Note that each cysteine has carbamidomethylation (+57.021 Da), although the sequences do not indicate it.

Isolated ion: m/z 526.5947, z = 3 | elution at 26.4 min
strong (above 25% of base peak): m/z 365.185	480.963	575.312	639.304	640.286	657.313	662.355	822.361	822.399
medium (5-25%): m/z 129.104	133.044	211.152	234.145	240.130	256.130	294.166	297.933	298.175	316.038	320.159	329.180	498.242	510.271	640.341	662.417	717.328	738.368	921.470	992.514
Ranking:
  QKEAEAVCSPIMSK, probability 90%
Modifications: only the fixed ones; Precursor mass error: +2.1 ppm; Share of listed intensity explained: 71%; Bonds covered: 6 of 13; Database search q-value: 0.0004
Peak annotations: 234.145 y2 +SK; 365.185 y3 +M; 575.312 y5 +PI; 662.355 y6 +S; 822.399 y7 +C; 921.470 y8 +V; 657.313 b6; 129.104 y1-H2O; 240.130 b2-NH3; 639.304 b6-H2O; 640.286 b6-NH3; 320.159 b6-H2O 2+; 738.368 b7-H2O; 298.175 int SPI; 329.180 int KEA; 133.044 imm(C(cam))

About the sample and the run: The protease here was trypsin.